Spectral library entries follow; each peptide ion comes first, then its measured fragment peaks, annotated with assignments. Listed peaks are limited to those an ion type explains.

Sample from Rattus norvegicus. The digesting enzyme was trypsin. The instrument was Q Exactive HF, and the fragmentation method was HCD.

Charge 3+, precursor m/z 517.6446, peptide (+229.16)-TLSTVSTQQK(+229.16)
101.071 11 imm(Q)
230.114 6 internal-TQ
230.171 44 cleaved tag
308.192 5 y3-NH3²⁺
376.276 100 y1
444.304 6 b2
486.322 4 y2-H2O
487.313 13 y2-NH3
504.336 50 y2
513.324 6 b3-H2O
531.334 13 b3
614.373 27 b4-H2O
632.386 64 b4
703.454 6 a5
713.442 7 b5-H2O
731.454 21 b5
733.443 7 y4
800.471 11 b6-H2O
803.441 5 y5-NH3
818.485 13 b6
820.470 6 y5
Posterior probability: 99%

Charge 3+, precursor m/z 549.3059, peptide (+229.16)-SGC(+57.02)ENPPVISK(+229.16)
102.056 6 imm(E)
133.043 15 imm(C(cam))
169.134 12 internal-PV-CO
197.128 18 internal-PV
230.171 40 cleaved tag
294.182 10 internal-PPV
374.223 6 b2
376.277 43 y1
386.761 9 y5²⁺
435.288 44 y6²⁺
463.309 64 y2
506.260 6 a3
534.254 21 b3
576.392 58 y3
635.302 6 a4
663.299 38 b4
675.462 22 y4
749.344 13 a5
760.313 5 b5-NH3
772.514 60 y5
777.342 100 b5
Posterior probability: 99%

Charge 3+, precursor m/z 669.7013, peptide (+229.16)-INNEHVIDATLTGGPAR
110.072 100 imm(H)
175.119 18 y1
230.171 63 cleaved tag
343.252 7 b1
419.225 73 b5²⁺
457.248 9 y5
468.760 22 b6²⁺
558.300 15 y6
576.820 32 y12-H2O²⁺
582.819 14 b8²⁺
660.343 11 b10-NH3²⁺
664.016 11 prec-NH3³⁺
700.384 45 b4
843.470 20 y9
958.494 20 y10
1071.585 29 y11
Posterior probability: 99%

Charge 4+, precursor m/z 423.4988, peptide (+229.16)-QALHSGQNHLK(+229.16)
101.071 3 imm(Q)
110.072 100 imm(H)
230.171 25 cleaved tag
313.713 5 y3²⁺
340.208 6 b4²⁺
358.229 12 b1
376.276 56 y1
383.720 3 b5²⁺
383.877 3 y8³⁺
401.266 3 a2
409.221 14 internal-ALHS
418.991 4 prec-H2O⁴⁺
419.246 7 prec-NH3⁴⁺
429.266 33 b2
454.757 3 y6-NH3²⁺
463.271 6 y6²⁺
476.268 5 b7²⁺
489.359 30 y2
498.279 8 y7-NH3²⁺
506.791 14 y7²⁺
514.346 4 a3
533.286 12 b8²⁺
542.352 33 b3
575.325 6 y8²⁺
593.296 3 b9-NH3²⁺
626.411 4 y3
679.403 3 b4
Posterior probability: 99%

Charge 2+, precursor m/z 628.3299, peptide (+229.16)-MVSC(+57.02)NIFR
112.087 10 imm(R-NH3)
120.081 100 imm(F)
133.043 9 imm(C(cam))
158.092 17 y1-NH3
175.119 100 y1
230.171 77 cleaved tag
305.160 14 y2-NH3
322.188 9 y2
361.209 20 b1
460.279 13 b2
547.314 10 b3
707.350 8 b4
796.368 14 y6
821.389 42 b5
895.440 12 y7
934.464 19 b6
1081.549 14 b7
Posterior probability: 99%

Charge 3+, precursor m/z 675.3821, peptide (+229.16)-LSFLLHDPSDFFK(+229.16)
110.072 100 imm(H)
120.081 9 imm(F)
185.092 6 internal-PS
230.171 33 cleaved tag
251.150 5 internal-LH
253.093 46 internal-HD
300.118 9 internal-DPS
343.254 5 b1
366.179 10 internal-LHD
376.277 44 y1
430.288 6 b2
470.797 12 b6²⁺
485.267 10 y6²⁺
523.344 31 y2
528.309 62 b7²⁺
577.356 28 b3
611.314 6 y8²⁺
670.413 33 y3
677.865 9 b10²⁺
690.440 73 b4
775.526 6 a5
785.440 17 y4
803.525 90 b5
872.475 18 y5
951.509 6 y6-H2O
969.526 88 y6
1055.608 15 b7
1084.553 16 y7
Posterior probability: 99%